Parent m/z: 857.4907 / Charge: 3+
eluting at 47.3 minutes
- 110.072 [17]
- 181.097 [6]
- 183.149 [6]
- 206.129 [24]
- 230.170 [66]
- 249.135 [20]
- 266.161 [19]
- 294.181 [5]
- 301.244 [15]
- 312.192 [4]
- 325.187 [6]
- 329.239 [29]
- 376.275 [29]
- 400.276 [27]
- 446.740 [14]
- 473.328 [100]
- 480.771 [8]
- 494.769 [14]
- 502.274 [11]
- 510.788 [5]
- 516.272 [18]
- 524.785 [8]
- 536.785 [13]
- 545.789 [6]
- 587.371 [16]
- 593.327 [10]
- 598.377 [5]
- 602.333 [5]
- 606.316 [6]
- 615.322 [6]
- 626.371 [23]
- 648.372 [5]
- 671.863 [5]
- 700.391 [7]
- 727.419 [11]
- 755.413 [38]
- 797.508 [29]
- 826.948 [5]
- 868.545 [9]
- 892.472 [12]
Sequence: (+229.16)-RVAPEEHPTLLTEAPLNPK(+229.16), probability 75%; alternatively none of these, probability 25%
Assignments: 376.275: y1, 473.328: y2, 587.371: y3, 797.508: y5, 868.545: y6, 524.785: b7 2+, 516.272: b7-NH3 2+, 615.322: b9-NH3 2+, 671.863: b10-NH3 2+, 294.181: internal-PTL-H2O, 312.192: internal-PTL, 325.187: internal-PLN, 110.072: H immonium, 230.170: whole tag

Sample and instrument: Organism(s): Mus musculus. The sample: strain: C57BL/6 background; material: tibialis anterior muscle; health: mixed: healthy and Duchenne muscular dystrophy models; multiplexed genotypes: wild type, mdx, mdx52 (3 mice each); fraction: IEF fraction 59. Protease used: trypsin. Mass spectrometer Q Exactive, fragmentation HCD.